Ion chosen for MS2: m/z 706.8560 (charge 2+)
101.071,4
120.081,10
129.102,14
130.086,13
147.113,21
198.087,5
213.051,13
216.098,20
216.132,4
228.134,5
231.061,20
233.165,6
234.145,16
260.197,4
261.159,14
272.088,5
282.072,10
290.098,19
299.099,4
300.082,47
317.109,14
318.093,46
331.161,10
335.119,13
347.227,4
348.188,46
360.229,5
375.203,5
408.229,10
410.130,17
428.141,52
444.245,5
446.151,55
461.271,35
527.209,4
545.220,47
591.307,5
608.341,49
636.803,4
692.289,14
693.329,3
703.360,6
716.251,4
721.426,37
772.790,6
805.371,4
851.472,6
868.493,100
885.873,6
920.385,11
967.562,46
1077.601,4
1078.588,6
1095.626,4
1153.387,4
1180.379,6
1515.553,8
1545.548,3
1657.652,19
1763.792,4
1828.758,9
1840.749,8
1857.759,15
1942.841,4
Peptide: [Formyl]-SDSQVFLFLNSK (confidence 0.90)
PTMs: formylation on the N-terminus; Elemental formula: C64H97N15O21; Monoisotopic mass: 1411.6983 Da; Share of listed intensity explained: 81%
Explained peaks:
mz,ion
868.493,y7
446.151,b4
428.141,b4-H2O
608.341,y5
300.082,b3-H2O
545.220,b5
318.093,b3
348.188,y3
967.562,y8
721.426,y6
461.271,y4
147.113,y1
216.098,internal-SQ
231.061,b2
290.098,a3
234.145,y2
129.102,y1-H2O
692.289,b6
261.159,internal-FL
130.086,y1-NH3
213.051,b2-H2O
120.081,imm(F)
331.161,y3-NH3
408.229,internal-FLF
851.472,y7-NH3
233.165,internal-FL-CO
1078.588,y9-NH3
198.087,internal-SQ-H2O
444.245,y4-NH3
228.134,internal-QV
375.203,internal-QVF
591.307,y5-NH3
360.229,internal-VFL
527.209,b5-H2O
805.371,b7
1095.626,y9
216.132,y2-H2O
101.071,imm(Q)
1077.601,y9-H2O

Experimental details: Organism(s): Arabidopsis thaliana. For digestion, trypsin was used. Mass spectrometer used: Q Exactive HF. These are deconvoluted peaks, so an ion of higher charge, the precursor included, can appear at its 1+ m/z.